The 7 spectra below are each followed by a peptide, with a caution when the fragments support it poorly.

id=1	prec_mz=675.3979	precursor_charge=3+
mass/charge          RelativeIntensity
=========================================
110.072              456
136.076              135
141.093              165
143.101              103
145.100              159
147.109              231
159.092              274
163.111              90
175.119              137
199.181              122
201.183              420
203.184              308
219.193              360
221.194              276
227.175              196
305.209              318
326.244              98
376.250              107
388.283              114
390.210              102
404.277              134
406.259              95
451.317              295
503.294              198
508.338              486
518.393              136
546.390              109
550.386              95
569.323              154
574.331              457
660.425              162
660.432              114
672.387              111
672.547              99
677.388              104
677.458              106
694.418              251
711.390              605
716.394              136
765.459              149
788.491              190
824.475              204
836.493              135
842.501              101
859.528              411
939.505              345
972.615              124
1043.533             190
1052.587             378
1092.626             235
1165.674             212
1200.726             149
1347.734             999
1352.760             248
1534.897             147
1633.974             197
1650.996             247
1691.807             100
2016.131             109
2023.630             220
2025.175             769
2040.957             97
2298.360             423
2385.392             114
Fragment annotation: 175.119 = y1+, 390.210 = y4+, 503.294 = y5+, 574.331 = y6+, 711.390 = y7+, 824.475 = y8+, 939.505 = y9+, 1052.587 = y10+, 1165.674 = y11+, 546.390 = b2+, 660.432 = b3+, 788.491 = b4+, 859.528 = b5+, 972.615 = b6+, 1200.726 = b8+, 1347.734 = y13-NH3+, 842.501 = b5-NH3+, 518.393 = a2+, 110.072 = immonium H
Call: K[iTRAQ8plex]LNQALLDLHALGSAR
Chance of being right: 0.95
Alternative assignments: none
Precursor error: -6.2 ppm; Bonds covered: 12 of 15; Order not fixed by the main ion series: K1-L2, G13-A15

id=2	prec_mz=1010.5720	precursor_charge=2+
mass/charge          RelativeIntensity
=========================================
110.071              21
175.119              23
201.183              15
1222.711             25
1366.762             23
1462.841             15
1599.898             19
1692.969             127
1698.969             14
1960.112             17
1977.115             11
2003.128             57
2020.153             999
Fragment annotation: 175.119 = y1+, 1222.711 = y11+, 1366.762 = y13+, 1692.969 = y16+, 1462.841 = b15+, 1599.898 = b16+, 1698.969 = b17+, 2020.153 = precursor+, 110.071 = immonium H
Call: VLDAVRGSPAINVAVHVFR
Chance of being right: 0.90
Alternative assignments: none
Precursor error: -4.1 ppm; Bonds covered: 7 of 18; Order not fixed by the main ion series: V1-D3, A4-R6, G7-S8, P9-V15

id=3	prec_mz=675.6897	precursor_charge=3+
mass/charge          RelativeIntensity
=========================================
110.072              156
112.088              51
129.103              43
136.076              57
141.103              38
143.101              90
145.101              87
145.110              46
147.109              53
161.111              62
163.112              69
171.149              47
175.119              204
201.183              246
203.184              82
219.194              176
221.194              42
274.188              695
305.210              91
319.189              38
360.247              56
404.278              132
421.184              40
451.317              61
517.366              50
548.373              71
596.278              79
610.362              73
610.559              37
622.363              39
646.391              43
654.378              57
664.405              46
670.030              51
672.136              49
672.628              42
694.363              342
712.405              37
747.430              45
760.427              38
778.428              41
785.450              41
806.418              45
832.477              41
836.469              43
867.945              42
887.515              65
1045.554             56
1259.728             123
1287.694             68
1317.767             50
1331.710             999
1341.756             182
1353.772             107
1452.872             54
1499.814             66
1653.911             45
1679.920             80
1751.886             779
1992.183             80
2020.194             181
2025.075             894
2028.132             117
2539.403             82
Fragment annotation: 175.119 = y1+, 274.188 = y2+, 694.363 = y6+, 1331.710 = b12+, 1751.886 = b16+, 2025.075 = precursor+, 421.184 = int. DPAH, 110.072 = immonium H, 112.088 = immonium R-NH3
Call: LAERFLTAGRTDPAHDVR
Chance of being right: 0.50
Alternative assignments: other, probability 0.50

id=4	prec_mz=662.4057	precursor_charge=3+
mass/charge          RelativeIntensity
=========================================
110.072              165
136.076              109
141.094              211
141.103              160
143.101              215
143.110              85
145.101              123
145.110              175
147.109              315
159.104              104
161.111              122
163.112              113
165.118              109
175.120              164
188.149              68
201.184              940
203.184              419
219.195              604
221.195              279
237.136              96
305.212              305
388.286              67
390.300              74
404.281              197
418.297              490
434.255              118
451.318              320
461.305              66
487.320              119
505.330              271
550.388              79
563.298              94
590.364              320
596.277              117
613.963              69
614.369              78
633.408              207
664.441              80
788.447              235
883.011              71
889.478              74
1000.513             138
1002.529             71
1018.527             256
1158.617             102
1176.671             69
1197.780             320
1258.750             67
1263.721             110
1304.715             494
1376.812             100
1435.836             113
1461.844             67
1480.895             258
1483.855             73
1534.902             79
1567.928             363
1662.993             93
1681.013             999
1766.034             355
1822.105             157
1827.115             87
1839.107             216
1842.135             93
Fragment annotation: 451.318 = y1+, 550.388 = y2+, 1197.780 = y5+, 1480.895 = y8+, 1567.928 = y9+, 418.297 = b1+, 505.330 = b2+, 788.447 = b5+, 1435.836 = b8+, 1534.902 = b9+, 487.320 = b2-H2O+, 390.300 = a1+, 305.212 = cleaved tag
Call: [iTRAQ8plex]-LSPADK[iTRAQ8plex]TNVK[iTRAQ8plex]
Chance of being right: 0.99
Alternative assignments: none
Precursor error: -6.7 ppm; Bonds covered: 5 of 9; Cleavage: one end was not made by the enzyme; Order not fixed by the main ion series: P3-D5, K6-N8

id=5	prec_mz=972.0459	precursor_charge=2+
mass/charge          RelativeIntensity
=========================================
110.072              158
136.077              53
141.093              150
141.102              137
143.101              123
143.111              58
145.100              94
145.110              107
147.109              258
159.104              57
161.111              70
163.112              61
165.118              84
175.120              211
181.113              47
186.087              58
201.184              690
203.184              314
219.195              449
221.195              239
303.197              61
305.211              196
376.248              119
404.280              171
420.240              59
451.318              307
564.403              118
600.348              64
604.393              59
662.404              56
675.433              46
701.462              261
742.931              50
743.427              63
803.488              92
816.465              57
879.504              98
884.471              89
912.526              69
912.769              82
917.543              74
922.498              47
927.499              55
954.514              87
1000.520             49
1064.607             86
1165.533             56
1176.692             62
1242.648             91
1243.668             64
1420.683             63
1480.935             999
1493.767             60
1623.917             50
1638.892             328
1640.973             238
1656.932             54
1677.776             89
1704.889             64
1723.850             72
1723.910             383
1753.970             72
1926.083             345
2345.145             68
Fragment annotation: 451.318 = y1+, 564.403 = y2+, 701.462 = y3+, 917.543 = y5+, 1064.607 = y6+, 186.087 = b2+, 879.504 = b5+, 1242.648 = b8+, 110.072 = immonium H, 305.211 = cleaved tag
Call: NANFK[iTRAQ8plex]FTDHLK[iTRAQ8plex]
Chance of being right: 0.85
Alternative assignments: other, probability 0.15
Precursor error: -5.8 ppm; Bonds covered: 6 of 10; Order not fixed by the main ion series: N1-A2, N3-K5, T7-D8

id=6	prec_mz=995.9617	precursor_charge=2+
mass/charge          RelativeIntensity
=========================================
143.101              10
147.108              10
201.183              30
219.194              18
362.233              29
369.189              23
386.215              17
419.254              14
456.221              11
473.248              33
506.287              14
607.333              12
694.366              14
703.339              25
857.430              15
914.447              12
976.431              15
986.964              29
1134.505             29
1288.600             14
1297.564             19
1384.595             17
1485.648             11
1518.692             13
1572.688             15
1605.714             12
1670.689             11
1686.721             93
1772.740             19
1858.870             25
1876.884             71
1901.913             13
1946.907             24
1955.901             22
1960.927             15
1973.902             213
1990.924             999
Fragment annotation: 386.215 = y3+, 473.248 = y4+, 703.339 = y6+, 976.431 = y9+, 1134.505 = y11+, 1297.564 = y12+, 1384.595 = y13+, 1485.648 = y14+, 1572.688 = y15+, 362.233 = b1+, 419.254 = b2+, 506.287 = b3+, 607.333 = b4+, 694.366 = b5+, 857.430 = b6+, 914.447 = b7+, 1288.600 = b11+, 1518.692 = b13+, 1605.714 = b14+, 1858.870 = b16+, 369.189 = y3-NH3+, 456.221 = y4-NH3+, 986.964 = precursor-H2O++, 1990.924 = precursor+
Call: [iTRAQ8plex]-GGSTSYGTGSETESPRN
Chance of being right: 0.99
Alternative assignments: none
Precursor error: -4.7 ppm; Bonds covered: 12 of 16; Cleavage: one end was not made by the enzyme; Order not fixed by the main ion series: G9-E11, T12-E13, P15-R16

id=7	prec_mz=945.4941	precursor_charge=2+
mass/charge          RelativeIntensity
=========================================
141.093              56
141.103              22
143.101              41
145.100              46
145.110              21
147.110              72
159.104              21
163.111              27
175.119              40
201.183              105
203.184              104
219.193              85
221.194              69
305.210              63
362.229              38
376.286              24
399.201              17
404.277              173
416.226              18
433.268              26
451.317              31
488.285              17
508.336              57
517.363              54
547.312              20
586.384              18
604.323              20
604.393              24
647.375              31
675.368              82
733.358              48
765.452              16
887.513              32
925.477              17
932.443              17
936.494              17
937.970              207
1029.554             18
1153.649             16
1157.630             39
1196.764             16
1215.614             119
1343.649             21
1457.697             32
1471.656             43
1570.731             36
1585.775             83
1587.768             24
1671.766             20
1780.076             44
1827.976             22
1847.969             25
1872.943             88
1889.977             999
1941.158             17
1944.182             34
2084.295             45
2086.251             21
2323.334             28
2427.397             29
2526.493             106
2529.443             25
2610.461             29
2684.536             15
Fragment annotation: 175.119 = y1+, 416.226 = y4+, 733.358 = y7+, 932.443 = y10+, 1215.614 = y13+, 1343.649 = y15+, 1457.697 = y16+, 362.229 = b1+, 433.268 = b2+, 547.312 = b3+, 604.323 = b4+, 675.368 = b5+, 1029.554 = b9+, 1157.630 = b11+, 1587.768 = b15+, 399.201 = y4-NH3+, 647.375 = a5+, 936.494 = precursor-H2O++, 305.210 = cleaved tag
Call: [iTRAQ8plex]-GANGAP[Oxidation]GIAGAP[Oxidation]GFP[Oxidation]GAR
Chance of being right: 0.40
Alternative assignments: other, probability 0.60

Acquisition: The sample was prepared from Homo sapiens. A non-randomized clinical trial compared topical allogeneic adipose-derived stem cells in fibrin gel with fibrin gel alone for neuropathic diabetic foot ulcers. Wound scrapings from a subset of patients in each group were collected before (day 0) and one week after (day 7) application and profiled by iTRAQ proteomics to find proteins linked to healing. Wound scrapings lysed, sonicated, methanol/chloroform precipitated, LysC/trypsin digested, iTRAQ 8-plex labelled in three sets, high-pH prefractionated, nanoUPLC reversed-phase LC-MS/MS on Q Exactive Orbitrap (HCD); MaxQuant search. The peptides result from digestion with trypsin. Mass spectrometer: Q Exactive. Multiply charged fragments may be listed at their singly charged m/z, since the data were charge-deconvoluted.